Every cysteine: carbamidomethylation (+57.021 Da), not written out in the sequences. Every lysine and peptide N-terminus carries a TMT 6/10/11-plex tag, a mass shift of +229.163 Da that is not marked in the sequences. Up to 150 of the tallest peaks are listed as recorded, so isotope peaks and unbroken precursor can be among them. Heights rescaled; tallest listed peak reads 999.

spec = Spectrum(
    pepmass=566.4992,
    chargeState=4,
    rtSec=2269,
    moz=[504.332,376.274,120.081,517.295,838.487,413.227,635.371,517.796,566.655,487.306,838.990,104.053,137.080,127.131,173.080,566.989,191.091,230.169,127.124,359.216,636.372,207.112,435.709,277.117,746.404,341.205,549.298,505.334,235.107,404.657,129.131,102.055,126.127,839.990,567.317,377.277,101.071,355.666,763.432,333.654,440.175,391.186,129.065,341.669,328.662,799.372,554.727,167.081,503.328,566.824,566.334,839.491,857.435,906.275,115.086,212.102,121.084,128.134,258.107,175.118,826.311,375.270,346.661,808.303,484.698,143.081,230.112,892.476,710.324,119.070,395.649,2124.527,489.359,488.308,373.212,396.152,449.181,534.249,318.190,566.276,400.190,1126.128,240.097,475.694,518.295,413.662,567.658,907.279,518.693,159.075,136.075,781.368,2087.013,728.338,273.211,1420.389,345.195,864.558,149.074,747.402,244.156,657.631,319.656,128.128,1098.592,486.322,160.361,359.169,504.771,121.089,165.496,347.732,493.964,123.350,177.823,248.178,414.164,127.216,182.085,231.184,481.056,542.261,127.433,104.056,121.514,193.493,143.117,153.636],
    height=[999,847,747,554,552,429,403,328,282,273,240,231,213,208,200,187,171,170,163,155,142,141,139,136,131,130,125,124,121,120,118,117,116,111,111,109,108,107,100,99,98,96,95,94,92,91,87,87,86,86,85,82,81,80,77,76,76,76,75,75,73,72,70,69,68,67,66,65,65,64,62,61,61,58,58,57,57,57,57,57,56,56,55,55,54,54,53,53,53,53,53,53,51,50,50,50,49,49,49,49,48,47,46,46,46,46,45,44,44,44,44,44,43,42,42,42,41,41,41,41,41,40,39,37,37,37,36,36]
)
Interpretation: DTS(+79.97)S(+79.97)GSAAASFEQMQK
Reliability: about even
Other possibilities: DT(+79.97)S(+79.97)SGSAAASFEQMQK, less likely; DT(+79.97)SS(+79.97)GSAAASFEQMQK, less likely; DTS(+79.97)SGS(+79.97)AAASFEQMQK, less likely
Too few site-determining ions to place the modification firmly.
Fragment matches, taking the likeliest candidate: 376.274 (y1); 504.332 (y2); 635.371 (y3); 318.190 (y3^2); 763.432 (y4); 892.476 (y5); 345.195 (b1); 486.322 (y2-H2O); 487.306 (y2-NH3); 244.156 (y2-NH3^2); 746.404 (y4-NH3); 826.311 (b6-H3PO4); 906.275 (b6-H2O); 212.102 (int(SAA-H2O)); 230.112 (int(SAA)); 101.071 (immonium Q); 102.055 (immonium E); 104.053 (immonium M); 120.081 (immonium F); 230.169 (intact tag); 126.127 (reporter ion); 127.124 (reporter ion); 127.131 (reporter ion); 128.128 (reporter ion); 128.134 (reporter ion); 129.131 (reporter ion); 121.084 (immonium F+i); 377.277 (y1+i); 488.308 (y2-NH3+i); 505.334 (y2+i); 636.372 (y3+i); 747.402 (y4-NH3+i); 907.279 (b6-H2O+i)

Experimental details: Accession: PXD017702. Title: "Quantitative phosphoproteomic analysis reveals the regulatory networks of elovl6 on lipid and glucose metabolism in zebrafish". Organism: Danio rerio. Conditions of this sample: material: liver; extract: IMAC phosphopeptide enrichment; tmt mix: wild type and elovl6 knockout livers. The proteins had been digested by trypsin. Data were collected with HCD fragmentation on Q Exactive Plus.